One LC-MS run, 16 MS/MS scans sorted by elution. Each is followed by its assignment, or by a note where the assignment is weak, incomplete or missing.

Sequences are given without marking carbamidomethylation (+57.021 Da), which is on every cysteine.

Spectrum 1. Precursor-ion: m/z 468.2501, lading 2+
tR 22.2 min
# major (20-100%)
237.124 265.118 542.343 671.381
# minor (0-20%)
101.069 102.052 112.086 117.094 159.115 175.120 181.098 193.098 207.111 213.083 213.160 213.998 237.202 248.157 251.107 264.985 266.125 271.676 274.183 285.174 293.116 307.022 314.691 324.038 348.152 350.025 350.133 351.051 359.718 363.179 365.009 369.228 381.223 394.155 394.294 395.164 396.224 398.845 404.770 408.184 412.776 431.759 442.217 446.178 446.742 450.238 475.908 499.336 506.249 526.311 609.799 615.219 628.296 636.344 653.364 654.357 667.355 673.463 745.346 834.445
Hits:
1. TYEPK[Carbamyl]VR [probable, 90%]
Precursor mass error: -1.7 ppm
Cleavages seen: 5 of 6
Taxon: Haloferax mediterranei
Precursor neutral mass: 934.486 Da
Residues the ladder does not order: P4-K5
Annotated peaks: 237.12 is a2+, 265.12 is b2+, 671.38 is y5+, 542.34 is y4+, 271.68 is y4++, 834.45 is y6+, 394.16 is b3+, 293.12 is int. YE, 654.36 is y5-NH3+, 175.12 is y1+, 274.18 is y2+, 653.36 is y5-H2O+, 112.09 is immonium R-NH3

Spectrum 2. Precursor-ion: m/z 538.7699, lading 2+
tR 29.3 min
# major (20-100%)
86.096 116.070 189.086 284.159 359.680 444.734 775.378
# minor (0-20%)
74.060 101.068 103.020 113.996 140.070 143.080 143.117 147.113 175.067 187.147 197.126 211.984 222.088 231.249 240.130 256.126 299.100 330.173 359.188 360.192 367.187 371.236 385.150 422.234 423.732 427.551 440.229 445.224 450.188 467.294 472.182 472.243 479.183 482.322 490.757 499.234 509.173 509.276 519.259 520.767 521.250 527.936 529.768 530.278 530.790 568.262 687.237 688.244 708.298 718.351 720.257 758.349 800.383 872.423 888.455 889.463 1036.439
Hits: unidentified
Precursor neutral mass: 1075.525 Da

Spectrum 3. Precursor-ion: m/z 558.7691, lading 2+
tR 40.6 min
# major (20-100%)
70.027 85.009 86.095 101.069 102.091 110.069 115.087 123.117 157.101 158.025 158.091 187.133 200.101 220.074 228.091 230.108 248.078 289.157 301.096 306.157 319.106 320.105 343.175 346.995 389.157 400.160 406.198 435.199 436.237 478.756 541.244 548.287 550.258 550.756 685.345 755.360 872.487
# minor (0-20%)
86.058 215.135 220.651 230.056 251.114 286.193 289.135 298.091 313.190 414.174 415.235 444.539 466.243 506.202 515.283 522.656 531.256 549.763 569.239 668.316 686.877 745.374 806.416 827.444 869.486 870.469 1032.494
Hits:
1. CSALHLEMR [confident, 99%]
Precursor mass error: +1.8 ppm
Cleavages seen: 6 of 8
Taxon: Haloferax mediterranei
Precursor neutral mass: 1115.524 Da
Residues the ladder does not order: S2-A3, M8-R9
Annotated peaks: 319.11 is b3+, 685.35 is y5+, 548.29 is y4+, 110.07 is immonium H, 158.09 is y1-NH3+, 306.16 is y2+, 406.20 is b7++, 435.20 is y3+, 86.10 is immonium L/I, 550.76 is precursor-NH3++ isotope, 343.18 is y5++, 478.76 is y8++, 301.10 is b3-H2O+, 220.07 is a2+, 550.26 is precursor-NH3++, 289.14 is y2-NH3+, 549.76 is precursor-H2O++, 569.24 is b5+, 230.06 is b2-H2O+, 414.17 is b4-H2O+, 531.26 is y4-NH3+, 668.32 is y5-NH3+

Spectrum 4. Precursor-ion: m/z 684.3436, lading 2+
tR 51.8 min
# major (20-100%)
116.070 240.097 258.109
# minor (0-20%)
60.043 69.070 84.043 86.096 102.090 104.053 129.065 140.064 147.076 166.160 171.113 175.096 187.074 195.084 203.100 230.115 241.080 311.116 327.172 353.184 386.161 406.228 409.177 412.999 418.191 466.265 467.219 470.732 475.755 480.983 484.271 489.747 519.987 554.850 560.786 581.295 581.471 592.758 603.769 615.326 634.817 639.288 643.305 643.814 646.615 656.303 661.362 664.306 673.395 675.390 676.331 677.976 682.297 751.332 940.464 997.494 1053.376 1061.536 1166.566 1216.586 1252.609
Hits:
1. EQILDIHTQSSP [confident, 99%]
Precursor mass error: -0.2 ppm
Cleavages seen: 7 of 11
Taxon: Haloferax mediterranei
Precursor neutral mass: 1366.673 Da
Residues the ladder does not order: E1-Q2, D5-I6, H7-T8, Q9-S10
Annotated peaks: 116.07 is y1+, 240.10 is b2-H2O+, 258.11 is b2+, 86.10 is immonium L/I, 60.04 is immonium S, 353.18 is b3-H2O+, 203.10 is y2+, 656.30 is y6+, 997.49 is y9+, 466.27 is b4-H2O+, 241.08 is b2-NH3+, 581.30 is b5-H2O+, 418.19 is y4+, 484.27 is b4+, 1252.61 is b11+, 230.12 is a2+, 475.76 is b8++, 1061.54 is b9-NH3+, 84.04 is immonium E-H2O, 467.22 is int. DIHT

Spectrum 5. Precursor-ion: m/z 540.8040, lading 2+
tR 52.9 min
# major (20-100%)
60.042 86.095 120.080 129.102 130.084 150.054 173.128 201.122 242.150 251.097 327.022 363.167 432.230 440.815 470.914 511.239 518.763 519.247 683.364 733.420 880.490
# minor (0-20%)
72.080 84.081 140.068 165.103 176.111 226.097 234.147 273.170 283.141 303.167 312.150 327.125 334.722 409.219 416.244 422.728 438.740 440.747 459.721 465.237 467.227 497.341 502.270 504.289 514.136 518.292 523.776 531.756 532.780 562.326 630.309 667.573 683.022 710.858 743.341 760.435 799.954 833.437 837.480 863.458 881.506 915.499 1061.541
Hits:
1. SLFK[Carbamyl]QLSSK [probable, 90%]
Precursor mass error: -3.8 ppm
Cleavages seen: 5 of 8
Taxon: Haloferax mediterranei
Precursor neutral mass: 1079.593 Da
Residues the ladder does not order: S1-L2, Q5-L6, S8-K9
Annotated peaks: 86.10 is immonium L/I, 129.10 is y1-H2O+, 880.49 is y7+, 173.13 is a2+, 201.12 is b2+, 130.08 is y1-NH3+, 120.08 is immonium F, 733.42 is y6+, 432.23 is y7-NH3++, 440.75 is y7++, 863.46 is y7-NH3+, 303.17 is y3-H2O+, 234.15 is y2+, 562.33 is y5+, 502.27 is b4-NH3+, 416.24 is y4-H2O+, 84.08 is immonium K-NH3, 760.44 is b6+

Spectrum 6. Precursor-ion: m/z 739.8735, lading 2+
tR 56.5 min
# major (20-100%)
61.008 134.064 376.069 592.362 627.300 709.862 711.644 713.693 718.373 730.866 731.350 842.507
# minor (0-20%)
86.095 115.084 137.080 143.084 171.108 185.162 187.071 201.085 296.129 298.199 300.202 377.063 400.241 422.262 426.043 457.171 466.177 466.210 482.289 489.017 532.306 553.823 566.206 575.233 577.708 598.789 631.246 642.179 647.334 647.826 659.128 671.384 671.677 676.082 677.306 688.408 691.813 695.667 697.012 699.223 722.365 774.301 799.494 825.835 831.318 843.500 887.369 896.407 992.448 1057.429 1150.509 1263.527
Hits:
1. AADDTYHLK[Carbamyl]VFR [unlikely, 30%]
2. anything else [likely, 70%]
Precursor neutral mass: 1477.732 Da
Annotated peaks: 731.35 is precursor-NH3++, 842.51 is y6+, 730.87 is precursor-H2O++, 592.36 is y4+, 143.08 is b2+, 774.30 is b7+, 86.10 is immonium L/I, 688.41 is y5-NH3+

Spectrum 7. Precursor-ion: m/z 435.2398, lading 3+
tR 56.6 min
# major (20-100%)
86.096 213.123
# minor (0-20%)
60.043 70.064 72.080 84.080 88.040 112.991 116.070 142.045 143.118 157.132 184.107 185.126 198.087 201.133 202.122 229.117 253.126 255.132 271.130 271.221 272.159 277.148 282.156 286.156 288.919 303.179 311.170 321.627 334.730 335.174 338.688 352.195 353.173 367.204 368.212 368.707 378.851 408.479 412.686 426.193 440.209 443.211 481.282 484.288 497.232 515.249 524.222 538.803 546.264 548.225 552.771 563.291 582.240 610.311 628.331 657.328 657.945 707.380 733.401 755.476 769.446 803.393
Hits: unidentified
Precursor neutral mass: 1302.698 Da

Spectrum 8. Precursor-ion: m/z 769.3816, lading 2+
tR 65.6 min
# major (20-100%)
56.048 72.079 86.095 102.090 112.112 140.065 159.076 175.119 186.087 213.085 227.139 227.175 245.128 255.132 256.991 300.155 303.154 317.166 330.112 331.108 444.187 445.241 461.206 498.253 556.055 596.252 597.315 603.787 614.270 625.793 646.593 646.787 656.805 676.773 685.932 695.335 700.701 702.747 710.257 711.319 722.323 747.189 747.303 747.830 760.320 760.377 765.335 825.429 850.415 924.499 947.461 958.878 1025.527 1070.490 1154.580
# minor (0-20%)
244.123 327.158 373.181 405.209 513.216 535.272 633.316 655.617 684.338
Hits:
1. [Delta:H(2)C(2)]-IDEETVEVYTSVK [probable, 85%]
2. anything else [unlikely, 15%]
Precursor mass error: -4.7 ppm
Cleavages seen: 6 of 12
Taxon: Haloferax mediterranei
Precursor neutral mass: 1536.749 Da
Residues the ladder does not order: I1-D2, E7-V8, Y9-K13
Annotated peaks: 227.14 is a2+, 255.13 is b2+, 86.10 is immonium L/I, 597.32 is y5+, 1154.58 is y10+, 825.43 is y7+, 112.11 is a1+, 596.25 is b5-H2O+, 924.50 is y8+, 72.08 is immonium V, 760.38 is precursor-H2O++, 633.32 is y11-H2O++, 513.22 is b4+

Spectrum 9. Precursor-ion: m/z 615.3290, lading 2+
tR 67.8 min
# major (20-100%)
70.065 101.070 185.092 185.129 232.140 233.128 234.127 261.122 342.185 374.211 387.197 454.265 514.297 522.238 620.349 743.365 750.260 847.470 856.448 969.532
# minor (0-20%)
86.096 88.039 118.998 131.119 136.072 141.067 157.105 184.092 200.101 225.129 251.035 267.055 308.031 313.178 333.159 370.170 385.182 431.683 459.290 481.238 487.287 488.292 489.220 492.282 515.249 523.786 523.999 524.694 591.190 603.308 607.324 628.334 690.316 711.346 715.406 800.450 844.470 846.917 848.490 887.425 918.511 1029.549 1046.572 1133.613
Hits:
1. PYILDLQPDR [confident, 99%]
Precursor mass error: -1.4 ppm
Cleavages seen: 6 of 9
Taxon: Haloferax mediterranei
Precursor neutral mass: 1228.643 Da
Residues the ladder does not order: P1-Y2, P8-R10
Annotated peaks: 70.07 is immonium P, 261.12 is b2+, 233.13 is a2+, 387.20 is y3+, 743.37 is y6+, 856.45 is y7+, 374.21 is b3+, 101.07 is immonium Q, 969.53 is y8+, 715.41 is b6+, 86.10 is immonium L/I, 88.04 is immonium D, 628.33 is y5+, 370.17 is y3-NH3+, 487.29 is b4+, 515.25 is y4+

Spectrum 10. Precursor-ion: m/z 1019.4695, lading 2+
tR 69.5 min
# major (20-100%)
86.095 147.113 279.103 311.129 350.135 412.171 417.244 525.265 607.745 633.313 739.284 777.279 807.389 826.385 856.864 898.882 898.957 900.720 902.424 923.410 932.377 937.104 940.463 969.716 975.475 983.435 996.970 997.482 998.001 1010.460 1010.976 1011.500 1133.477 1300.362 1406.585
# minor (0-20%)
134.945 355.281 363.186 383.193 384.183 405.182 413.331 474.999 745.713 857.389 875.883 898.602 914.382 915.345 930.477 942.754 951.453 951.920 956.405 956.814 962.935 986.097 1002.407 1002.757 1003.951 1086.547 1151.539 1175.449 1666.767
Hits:
1. IPDGAAYFATGGFDSEQAAK, carrying a sodium ion in place of a proton (+21.982 Da) at an undetermined site [possible, 40%]
2. anything else [possible, 60%]
Precursor neutral mass: 2036.924 Da
Annotated peaks: 147.11 is y1+, 633.31 is y6+, 417.24 is y4+, 86.10 is immonium L/I, 856.86 is y17++, 1010.46 is precursor-H2O++, 525.27 is b6+, 914.38 is y18++, 383.19 is b4+, 956.41 is y9-H2O+, 962.94 is y19++

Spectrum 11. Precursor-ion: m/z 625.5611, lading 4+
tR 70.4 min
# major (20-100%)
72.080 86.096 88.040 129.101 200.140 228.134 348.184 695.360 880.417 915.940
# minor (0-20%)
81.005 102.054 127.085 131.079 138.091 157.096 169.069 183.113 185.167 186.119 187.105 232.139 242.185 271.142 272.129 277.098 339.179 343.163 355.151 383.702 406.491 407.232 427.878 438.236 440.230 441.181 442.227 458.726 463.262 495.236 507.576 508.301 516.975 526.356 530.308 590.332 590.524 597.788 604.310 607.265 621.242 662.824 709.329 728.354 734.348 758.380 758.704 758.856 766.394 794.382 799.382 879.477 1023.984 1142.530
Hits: no reliable match
Precursor neutral mass: 2498.215 Da

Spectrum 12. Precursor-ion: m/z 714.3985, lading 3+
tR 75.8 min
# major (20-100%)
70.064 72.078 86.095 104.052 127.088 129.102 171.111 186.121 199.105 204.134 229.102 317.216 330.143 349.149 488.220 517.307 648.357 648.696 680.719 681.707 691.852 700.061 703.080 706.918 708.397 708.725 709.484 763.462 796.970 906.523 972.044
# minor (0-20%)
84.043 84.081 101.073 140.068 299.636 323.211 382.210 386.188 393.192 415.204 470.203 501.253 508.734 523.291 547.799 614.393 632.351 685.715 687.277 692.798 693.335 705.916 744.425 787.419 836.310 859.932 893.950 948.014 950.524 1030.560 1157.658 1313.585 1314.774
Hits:
1. TPMGTQIVLKAEK[Carbamyl]PGMVIGK [unlikely, 15%]
2. TPMGTQIVLK[Carbamyl]AEKPGMVIGK [unlikely, 15%]
3. anything else [likely, 70%]
Precursor neutral mass: 2140.174 Da
Annotated peaks (top candidate): 86.10 is immonium L/I, 204.13 is y2+, 680.72 is y19+++, 708.73 is precursor-NH3+++, 708.40 is precursor-H2O+++, 330.14 is b3+, 104.05 is immonium M, 906.52 is y17++, 186.12 is y2-H2O+, 199.11 is b2+, 706.92 is y13++, 488.22 is b5+, 171.11 is a2+, 763.46 is y14++, 972.04 is y18++, 70.06 is immonium P, 129.10 is y1-H2O+, 317.22 is y3+, 84.08 is immonium K-NH3, 84.04 is immonium E-H2O, 470.20 is b5-H2O+

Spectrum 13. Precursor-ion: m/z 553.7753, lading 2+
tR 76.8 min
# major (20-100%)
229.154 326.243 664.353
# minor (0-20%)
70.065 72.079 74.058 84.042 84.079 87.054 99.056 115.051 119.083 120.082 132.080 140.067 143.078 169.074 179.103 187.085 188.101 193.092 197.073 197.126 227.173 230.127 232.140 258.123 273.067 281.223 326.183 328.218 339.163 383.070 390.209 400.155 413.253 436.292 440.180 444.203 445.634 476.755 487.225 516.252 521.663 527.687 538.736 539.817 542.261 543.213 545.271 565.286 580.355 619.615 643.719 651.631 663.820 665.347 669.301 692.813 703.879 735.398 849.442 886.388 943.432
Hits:
1. AWNAVFWGR [likely, 65%]
2. anything else [unlikely, 35%]
Precursor neutral mass: 1105.536 Da
Annotated peaks: 664.35 is y5+, 565.29 is y4+, 72.08 is immonium V, 849.44 is y7+, 545.27 is precursor-NH3++, 735.40 is y6+, 87.05 is immonium N, 258.12 is b2+, 232.14 is y2+, 120.08 is immonium F, 230.13 is a2+

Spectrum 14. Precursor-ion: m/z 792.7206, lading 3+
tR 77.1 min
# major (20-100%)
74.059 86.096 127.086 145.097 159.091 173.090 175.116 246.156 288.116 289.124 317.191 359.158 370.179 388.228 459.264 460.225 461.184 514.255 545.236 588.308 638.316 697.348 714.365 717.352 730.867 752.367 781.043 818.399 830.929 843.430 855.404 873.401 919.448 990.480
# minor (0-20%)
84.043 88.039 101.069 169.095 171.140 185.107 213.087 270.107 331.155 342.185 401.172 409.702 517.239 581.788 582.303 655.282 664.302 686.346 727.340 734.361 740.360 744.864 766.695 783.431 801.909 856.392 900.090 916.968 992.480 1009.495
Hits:
1. ATDAWQTVLDNK[Carbamyl]ATTEEAAAAR [probable, 90%]
Precursor mass error: +2.0 ppm
Cleavages seen: 17 of 21
Taxon: Haloferax mediterranei
Precursor neutral mass: 2375.140 Da
Residues the ladder does not order: A1-T2, Q6-T7, L9-D10, N11-K12
Annotated peaks: 990.48 is y10+, 388.23 is y4+, 919.45 is y9+, 459.26 is y5+, 359.16 is b4+, 460.23 is y9++, 717.35 is y7+, 317.19 is y3+, 818.40 is y8+, 638.32 is y12++, 545.24 is b5+, 74.06 is immonium T, 855.40 is b8-H2O+, 173.09 is b2+, 843.43 is y16-H2O++, 288.12 is b3+, 588.31 is y6+, 86.10 is immonium L/I, 246.16 is y2+, 752.37 is y14++, 873.40 is b8+, 175.12 is y1+, 145.10 is a2+, 461.18 is int. TTEE, 159.09 is immonium W, 88.04 is immonium D, 801.91 is y15++, 517.24 is a5+, 409.70 is y8++, 655.28 is b6-H2O+, 270.11 is b3-H2O+, 84.04 is immonium E-H2O, 101.07 is immonium Q, 1009.50 is y18++, 856.39 is b8-NH3+

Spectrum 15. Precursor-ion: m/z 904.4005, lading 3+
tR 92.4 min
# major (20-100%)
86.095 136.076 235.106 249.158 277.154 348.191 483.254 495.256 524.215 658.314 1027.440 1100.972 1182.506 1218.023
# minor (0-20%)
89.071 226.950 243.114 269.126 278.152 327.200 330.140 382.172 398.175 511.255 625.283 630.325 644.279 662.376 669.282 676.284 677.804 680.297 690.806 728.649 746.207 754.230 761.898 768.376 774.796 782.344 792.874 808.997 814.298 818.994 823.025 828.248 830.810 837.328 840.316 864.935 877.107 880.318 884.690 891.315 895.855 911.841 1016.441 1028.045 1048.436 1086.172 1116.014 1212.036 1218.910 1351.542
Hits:
1. YLAYFPAGGEEMVLTTNYDSYER with a sodium ion in place of a proton (+21.982 Da) (unlocalised) [possible, 40%]
2. anything else [possible, 60%]
Precursor neutral mass: 2710.180 Da
Annotated peaks: 1027.44 is y18++, 277.15 is b2+, 249.16 is a2+, 136.08 is immonium Y, 1218.02 is y21++, 1100.97 is y19++, 348.19 is b3+, 1182.51 is y20++, 235.11 is int. AY, 86.10 is immonium L/I, 495.26 is int. LAYF, 524.22 is y8++, 382.17 is int. AYF, 511.26 is b4+, 669.28 is y5+

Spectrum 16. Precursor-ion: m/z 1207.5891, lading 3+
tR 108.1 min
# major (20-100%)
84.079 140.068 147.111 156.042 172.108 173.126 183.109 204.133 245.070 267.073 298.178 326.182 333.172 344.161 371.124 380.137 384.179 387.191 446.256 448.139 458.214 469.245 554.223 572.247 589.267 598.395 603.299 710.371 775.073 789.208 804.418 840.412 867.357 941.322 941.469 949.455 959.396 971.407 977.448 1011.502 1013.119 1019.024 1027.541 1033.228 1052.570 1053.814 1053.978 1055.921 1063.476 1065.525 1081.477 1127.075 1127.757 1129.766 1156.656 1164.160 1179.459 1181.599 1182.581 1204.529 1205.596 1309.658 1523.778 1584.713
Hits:
1. VTEQMYDTLINFEPGK[Carbamyl]STLTQGLATEYTLEGK [possible, 40%]
2. anything else [possible, 60%]
Precursor neutral mass: 3619.745 Da
Annotated peaks: 1019.02 is y19++, 1011.50 is y9+, 1081.48 is b9+, 446.26 is y4+, 333.17 is y3+, 1523.78 is y14+, 589.27 is b5+, 84.08 is immonium K-NH3, 326.18 is int. PGK[Carbamyl], 147.11 is y1+, 183.11 is b2-H2O+, 1181.60 is y11+, 173.13 is a2+, 572.25 is b5-NH3+, 1205.60 is y22-NH3++, 867.36 is b7+, 204.13 is y2+, 1584.71 is b13+, 458.21 is b4+, 1063.48 is b9-H2O+, 1309.66 is y12+, 710.37 is y6+, 804.42 is y15-NH3++

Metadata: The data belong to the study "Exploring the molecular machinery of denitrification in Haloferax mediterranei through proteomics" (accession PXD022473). The sample under study is from Haloferax mediterranei ATCC 33500. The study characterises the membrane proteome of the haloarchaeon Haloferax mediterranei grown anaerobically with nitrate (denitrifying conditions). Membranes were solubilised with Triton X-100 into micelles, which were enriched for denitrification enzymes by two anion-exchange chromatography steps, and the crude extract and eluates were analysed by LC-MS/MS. Sample conditions: strain: R-4 (ATCC 33500); material: membrane fraction (detergent micelles); genotype: wild type; treatment: anaerobic with 50 mM nitrate (denitrifying); time: 6 days anaerobic incubation; medium: 20% salt water with 0.5% yeast extract; extract: Triton X-100 solubilised membrane proteins; method: reversed-phase peptide LC, positive ESI QTOF, Auto MS/MS. Peptides were generated by digestion with trypsin. Fragmented by CID.